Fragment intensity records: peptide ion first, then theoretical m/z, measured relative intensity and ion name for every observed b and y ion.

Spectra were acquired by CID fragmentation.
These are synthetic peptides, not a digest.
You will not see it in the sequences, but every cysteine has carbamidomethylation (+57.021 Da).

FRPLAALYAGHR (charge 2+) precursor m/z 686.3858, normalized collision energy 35
add_peak(304.177, 19) = b2
add_peak(312.178, 1) = y2
add_peak(358.696, 1) = y6^2+
add_peak(369.199, 1) = y3
add_peak(385.240, 1) = b7^2+
add_peak(394.214, 1) = y7^2+
add_peak(401.230, 1) = b3
add_peak(429.733, 1) = y8^2+
add_peak(440.236, 3) = y4
add_peak(466.771, 1) = b8^2+
add_peak(486.275, 1) = y9^2+
add_peak(502.290, 1) = b9^2+
add_peak(514.314, 1) = b4
add_peak(530.801, 1) = b10^2+
add_peak(534.801, 8) = y10^2+
add_peak(585.351, 6) = b5
add_peak(599.330, 4) = b11^2+
add_peak(603.300, 5) = y5
add_peak(612.852, 4) = y11^2+
add_peak(656.388, 22) = b6
add_peak(716.384, 6) = y6
add_peak(769.472, 3) = b7
add_peak(787.421, 9) = y7
add_peak(858.458, 10) = y8
add_peak(932.535, 3) = b8
add_peak(971.542, 2) = y9
add_peak(1003.572, 4) = b9
add_peak(1060.594, 9) = b10
add_peak(1068.595, 100) = y10
add_peak(1197.653, 25) = b11
add_peak(1224.696, 1) = y11

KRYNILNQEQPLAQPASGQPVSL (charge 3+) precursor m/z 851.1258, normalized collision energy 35
add_peak(285.203, 1) = b2
add_peak(338.200, 1) = b5^2+
add_peak(415.255, 32) = y4
add_peak(448.267, 1) = b3
add_peak(451.764, 2) = b7^2+
add_peak(543.314, 1) = y5
add_peak(562.310, 2) = b4
add_peak(600.335, 4) = y6
add_peak(644.344, 48) = b10^2+
add_peak(675.394, 4) = b5
add_peak(687.367, 6) = y7
add_peak(692.870, 2) = b11^2+
add_peak(758.404, 4) = y8
add_peak(784.931, 50) = b13^2+
add_peak(788.478, 6) = b6
add_peak(855.457, 2) = y9
add_peak(902.521, 1) = b7
add_peak(933.005, 18) = b16^2+
add_peak(976.521, 17) = b17^2+
add_peak(983.516, 12) = y10
add_peak(1005.032, 4) = b18^2+
add_peak(1030.579, 1) = b8
add_peak(1054.553, 5) = y11
add_peak(1117.587, 2) = b20^2+
add_peak(1159.622, 4) = b9
add_peak(1167.637, 100) = y12
add_peak(1210.638, 4) = b22^2+
add_peak(1212.138, 3) = y22^2+
add_peak(1264.690, 14) = y13
add_peak(1287.680, 1) = b10
add_peak(1384.733, 1) = b11
add_peak(1392.748, 1) = y14
add_peak(1497.817, 1) = b12
add_peak(1521.791, 1) = y15
add_peak(1649.849, 1) = y16
add_peak(1763.892, 1) = y17

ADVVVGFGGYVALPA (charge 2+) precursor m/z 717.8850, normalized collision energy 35
add_peak(286.140, 4) = b3
add_peak(300.192, 6) = y3
add_peak(371.229, 3) = y4
add_peak(385.208, 10) = b4
add_peak(470.297, 3) = y5
add_peak(484.277, 18) = b5
add_peak(541.298, 17) = b6
add_peak(633.361, 4) = y6
add_peak(688.366, 64) = b7
add_peak(690.382, 19) = y7
add_peak(745.388, 7) = b8
add_peak(747.404, 40) = y8
add_peak(802.409, 3) = b9
add_peak(894.472, 14) = y9
add_peak(951.493, 38) = y10
add_peak(965.473, 6) = b10
add_peak(1050.562, 15) = y11
add_peak(1064.541, 15) = b11
add_peak(1135.578, 9) = b12
add_peak(1149.630, 5) = y12
add_peak(1248.662, 100) = b13
add_peak(1248.699, 100) = y13
add_peak(1345.715, 1) = b14

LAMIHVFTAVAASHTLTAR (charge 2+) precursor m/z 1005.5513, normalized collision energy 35
add_peak(316.169, 1) = b3
add_peak(347.204, 1) = y3
add_peak(429.253, 1) = b4
add_peak(460.288, 2) = y4
add_peak(464.254, 1) = y9^2+
add_peak(492.770, 1) = b9^2+
add_peak(542.305, 1) = b10^2+
add_peak(549.307, 1) = y11^2+
add_peak(561.336, 4) = y5
add_peak(566.312, 13) = b5
add_peak(599.831, 1) = y12^2+
add_peak(665.380, 32) = b6
add_peak(673.365, 1) = y13^2+
add_peak(698.394, 11) = y6
add_peak(722.899, 2) = y14^2+
add_peak(725.387, 1) = b14^2+
add_peak(775.911, 1) = b15^2+
add_peak(785.426, 22) = y7
add_peak(791.428, 22) = y15^2+
add_peak(812.449, 14) = b7
add_peak(832.453, 1) = b16^2+
add_peak(847.970, 7) = y16^2+
add_peak(856.464, 31) = y8
add_peak(882.977, 1) = b17^2+
add_peak(913.491, 15) = y17^2+
add_peak(913.496, 15) = b8
add_peak(918.495, 1) = b18^2+
add_peak(927.501, 46) = y9
add_peak(949.009, 1) = y18^2+
add_peak(984.534, 14) = b9
add_peak(1026.569, 32) = y10
add_peak(1083.602, 26) = b10
add_peak(1097.606, 27) = y11
add_peak(1154.639, 25) = b11
add_peak(1198.654, 37) = y12
add_peak(1225.676, 16) = b12
add_peak(1312.708, 6) = b13
add_peak(1345.722, 100) = y13
add_peak(1444.791, 33) = y14
add_peak(1449.767, 2) = b14
add_peak(1550.815, 2) = b15
add_peak(1581.850, 19) = y15
add_peak(1663.899, 3) = b16
add_peak(1694.934, 1) = y16
add_peak(1764.947, 1) = b17
add_peak(1835.984, 2) = b18

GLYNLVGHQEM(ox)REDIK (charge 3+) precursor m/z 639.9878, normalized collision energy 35
add_peak(260.197, 11) = y2
add_peak(334.176, 1) = b3
add_peak(375.224, 1) = y3
add_peak(404.205, 2) = y6^2+
add_peak(448.219, 1) = b4
add_peak(468.726, 1) = y7^2+
add_peak(504.266, 1) = y4
add_peak(561.303, 4) = b5
add_peak(601.285, 3) = y9^2+
add_peak(629.796, 14) = y10^2+
add_peak(629.798, 14) = b11^2+
add_peak(660.367, 1) = y5
add_peak(660.372, 1) = b6
add_peak(679.330, 19) = y11^2+
add_peak(707.848, 1) = b12^2+
add_peak(717.393, 1) = b7
add_peak(735.872, 8) = y12^2+
add_peak(772.370, 4) = b13^2+
add_peak(792.894, 17) = y13^2+
add_peak(807.403, 1) = y6
add_peak(829.883, 100) = b14^2+
add_peak(854.452, 2) = b8
add_peak(874.425, 25) = y14^2+
add_peak(886.425, 9) = b15^2+
add_peak(930.967, 1) = y15^2+
add_peak(936.445, 1) = y7
add_peak(982.510, 1) = b9
add_peak(1111.553, 1) = b10
add_peak(1201.563, 1) = y9
add_peak(1258.584, 1) = y10
add_peak(1258.589, 1) = b11
add_peak(1357.653, 1) = y11
add_peak(1543.732, 1) = b13

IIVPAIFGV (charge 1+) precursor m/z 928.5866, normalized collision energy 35
add_peak(322.176, 1) = y3
add_peak(326.244, 1) = b3
add_peak(423.297, 1) = b4
add_peak(435.260, 2) = y4
add_peak(494.334, 9) = b5
add_peak(506.297, 1) = y5
add_peak(603.350, 100) = y6
add_peak(607.418, 33) = b6
add_peak(702.419, 16) = y7
add_peak(754.486, 37) = b7
add_peak(811.508, 39) = b8
add_peak(815.503, 1) = y8